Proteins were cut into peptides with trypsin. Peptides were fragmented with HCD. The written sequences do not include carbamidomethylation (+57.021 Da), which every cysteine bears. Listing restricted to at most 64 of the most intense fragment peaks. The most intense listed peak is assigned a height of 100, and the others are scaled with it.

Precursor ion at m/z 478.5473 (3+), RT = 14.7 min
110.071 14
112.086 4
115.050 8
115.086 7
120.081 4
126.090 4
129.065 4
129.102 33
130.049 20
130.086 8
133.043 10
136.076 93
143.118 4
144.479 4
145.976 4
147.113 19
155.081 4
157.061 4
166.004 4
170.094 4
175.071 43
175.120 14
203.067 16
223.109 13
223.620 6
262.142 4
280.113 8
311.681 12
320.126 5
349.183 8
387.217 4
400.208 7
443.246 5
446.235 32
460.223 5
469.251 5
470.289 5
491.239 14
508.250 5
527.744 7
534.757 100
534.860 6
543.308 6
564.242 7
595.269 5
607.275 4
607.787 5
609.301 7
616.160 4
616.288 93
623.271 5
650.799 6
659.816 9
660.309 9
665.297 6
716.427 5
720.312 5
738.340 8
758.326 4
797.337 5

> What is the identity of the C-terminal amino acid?
R (arginine).

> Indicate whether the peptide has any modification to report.
None.

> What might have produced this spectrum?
{"DSYSSREYPSSR": 0.99}

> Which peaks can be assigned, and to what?
y1 = 175.120, y3 = 349.183, y4 = 446.235, y4++ = 223.620, y5 = 609.301, y6 = 738.340, y8++ = 491.239, y9++ = 534.757, y10++ = 616.288, y11++ = 659.816, b2 = 203.067, y10-H2O++ = 607.275, y10-NH3++ = 607.787, y11-H2O++ = 650.799, a2 = 175.071, imm R-NH3 = 112.086, imm Y = 136.076

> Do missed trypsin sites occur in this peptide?
missed=1; after R6.

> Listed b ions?
b2.